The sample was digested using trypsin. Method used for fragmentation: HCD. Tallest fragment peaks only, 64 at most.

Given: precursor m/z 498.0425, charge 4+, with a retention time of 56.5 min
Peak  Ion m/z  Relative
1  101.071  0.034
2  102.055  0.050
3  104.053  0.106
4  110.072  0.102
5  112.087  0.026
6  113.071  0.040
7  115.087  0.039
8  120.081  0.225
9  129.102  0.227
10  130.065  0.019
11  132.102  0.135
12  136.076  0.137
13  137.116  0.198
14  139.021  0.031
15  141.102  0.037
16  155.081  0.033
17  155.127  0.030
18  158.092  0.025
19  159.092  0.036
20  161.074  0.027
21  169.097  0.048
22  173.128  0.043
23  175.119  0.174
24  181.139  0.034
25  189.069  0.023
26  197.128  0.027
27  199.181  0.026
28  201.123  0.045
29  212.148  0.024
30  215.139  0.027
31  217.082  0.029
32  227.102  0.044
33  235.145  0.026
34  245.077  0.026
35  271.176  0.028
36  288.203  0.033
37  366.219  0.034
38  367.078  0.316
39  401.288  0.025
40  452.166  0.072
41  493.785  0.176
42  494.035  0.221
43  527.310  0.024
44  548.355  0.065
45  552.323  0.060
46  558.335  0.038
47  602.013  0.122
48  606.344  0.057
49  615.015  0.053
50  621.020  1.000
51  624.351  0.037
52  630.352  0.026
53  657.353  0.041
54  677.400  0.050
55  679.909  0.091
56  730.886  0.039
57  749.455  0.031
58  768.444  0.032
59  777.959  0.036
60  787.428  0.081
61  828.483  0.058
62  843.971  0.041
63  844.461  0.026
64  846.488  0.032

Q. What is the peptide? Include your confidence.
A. KGMTGRPTRTLIEFLLR, probability 99%

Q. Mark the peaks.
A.
175.119 → y1
288.203 → y2
401.288 → y3
548.355 → y4
677.400 → y5
679.909 → y11²⁺
558.335 → y14³⁺
602.013 → y15³⁺
621.020 → y16³⁺
158.092 → y1-NH3
271.176 → y2-NH3
749.455 → y12-NH3²⁺
777.959 → y13-NH3²⁺
828.483 → y14-NH3²⁺
169.097 → b2-NH3
493.785 → parent-NH3⁴⁺
161.074 → GM-CO internal
189.069 → GM internal
197.128 → TL-H2O internal
215.139 → TL internal
102.055 → immonium E
104.053 → immonium M
112.087 → immonium R-NH3
120.081 → immonium F
494.035 → parent-NH3⁴⁺ 13C